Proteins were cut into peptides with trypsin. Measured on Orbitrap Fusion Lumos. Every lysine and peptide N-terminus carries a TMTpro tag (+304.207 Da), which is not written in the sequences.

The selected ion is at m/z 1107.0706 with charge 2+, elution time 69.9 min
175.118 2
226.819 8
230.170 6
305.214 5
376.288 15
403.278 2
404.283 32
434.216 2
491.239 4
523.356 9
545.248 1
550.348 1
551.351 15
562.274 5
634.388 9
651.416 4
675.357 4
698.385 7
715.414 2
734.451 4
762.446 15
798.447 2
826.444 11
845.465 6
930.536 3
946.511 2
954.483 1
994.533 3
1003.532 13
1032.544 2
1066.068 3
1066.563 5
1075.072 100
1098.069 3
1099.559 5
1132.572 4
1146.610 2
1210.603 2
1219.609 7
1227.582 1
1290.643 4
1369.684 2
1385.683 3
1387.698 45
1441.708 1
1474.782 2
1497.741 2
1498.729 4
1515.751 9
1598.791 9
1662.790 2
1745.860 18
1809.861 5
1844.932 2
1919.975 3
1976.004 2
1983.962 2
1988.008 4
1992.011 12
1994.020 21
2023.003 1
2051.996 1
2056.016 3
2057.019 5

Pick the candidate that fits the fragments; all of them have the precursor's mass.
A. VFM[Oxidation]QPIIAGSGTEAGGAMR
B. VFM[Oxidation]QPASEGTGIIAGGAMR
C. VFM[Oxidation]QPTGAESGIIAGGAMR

The answer is VFM[Oxidation]QPASEGTGIIAGGAMR, option B. Matching b and y ions: 13 for A, 21 for B and 16 for C.

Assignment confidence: very strong
Peak assignments: 175.118 [y1], 434.216 [y4], 491.239 [y5], 562.274 [y6], 675.357 [y7], 845.465 [y9], 946.511 [y10], 1003.532 [y11], 1132.572 [y12], 1219.609 [y13], 1290.643 [y14], 1387.698 [y15], 1515.751 [y16], 1662.790 [y17], 1809.861 [y18], 404.283 [b1], 551.351 [b2], 698.385 [b3], 826.444 [b4], 994.533 [b6], 1210.603 [b8], 545.248 [y6-NH3], 1369.684 [y15-H2O], 1497.741 [y16-H2O], 1498.729 [y16-NH3], 1598.791 [y17-CH4SO], 1745.860 [y18-CH4SO], 634.388 [b3-CH4SO], 762.446 [b4-CH4SO], 930.536 [b6-CH4SO], 1146.610 [b8-CH4SO], 1474.782 [b12-CH4SO], 376.288 [a1], 523.356 [a2], 798.447 [a4], 1075.072 [precursor-CH4SO++], 1098.069 [precursor-H2O++], 305.214 [tag ion]